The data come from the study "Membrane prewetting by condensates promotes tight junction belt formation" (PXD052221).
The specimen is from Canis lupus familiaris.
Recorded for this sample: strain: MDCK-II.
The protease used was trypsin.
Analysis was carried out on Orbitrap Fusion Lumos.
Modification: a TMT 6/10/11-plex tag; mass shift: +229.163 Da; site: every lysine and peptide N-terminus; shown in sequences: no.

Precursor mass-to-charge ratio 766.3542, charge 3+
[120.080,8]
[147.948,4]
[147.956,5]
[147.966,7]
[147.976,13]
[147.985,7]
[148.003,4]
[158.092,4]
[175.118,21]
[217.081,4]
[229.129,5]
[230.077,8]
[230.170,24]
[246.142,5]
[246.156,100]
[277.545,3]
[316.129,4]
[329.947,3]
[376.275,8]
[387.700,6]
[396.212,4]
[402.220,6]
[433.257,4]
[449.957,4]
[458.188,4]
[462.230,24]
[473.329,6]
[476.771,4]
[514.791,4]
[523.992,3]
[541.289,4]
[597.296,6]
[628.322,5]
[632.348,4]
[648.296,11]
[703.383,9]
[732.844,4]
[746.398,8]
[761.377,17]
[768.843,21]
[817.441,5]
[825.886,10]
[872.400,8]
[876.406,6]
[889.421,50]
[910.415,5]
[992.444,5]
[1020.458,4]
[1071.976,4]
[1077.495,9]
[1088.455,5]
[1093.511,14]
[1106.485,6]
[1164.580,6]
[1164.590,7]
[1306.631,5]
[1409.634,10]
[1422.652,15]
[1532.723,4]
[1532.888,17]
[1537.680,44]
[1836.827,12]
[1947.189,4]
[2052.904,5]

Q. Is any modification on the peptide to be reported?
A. No modifications to list.

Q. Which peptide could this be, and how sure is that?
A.
- GDRSEDFGVNDDLADTDAR (0.99)

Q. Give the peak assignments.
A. y1 (175.12), y2 (246.16), y4 (462.23), y6 (648.30), y7 (761.38), y8 (876.41), b2 (402.22), b5(2+) (387.70), b6 (889.42), b8 (1093.51), b10 (1306.63), b12(2+) (768.84), y1-NH3 (158.09), y2-NH3 (229.13), y10-NH3 (1088.46), b3-NH3 (541.29), b4-NH3 (628.32), b6-NH3 (872.40), SE internal (217.08), ND internal (230.08), NDDL internal (458.19), imm(F) (120.08), tag ion (230.17)

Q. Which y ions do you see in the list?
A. y1, y2, y4, y6, y7 and y8.

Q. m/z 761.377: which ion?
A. Assignment for m/z 761.377: y7, i.e. the last 7 residues (LADTDAR), charge 1+.

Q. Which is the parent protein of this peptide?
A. Annexin (A0A8C0Q5K3), residues 208 to 226; it is shared, with other genes numbering 1.

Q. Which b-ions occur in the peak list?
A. b2, b5, b6, b8, b10 and b12.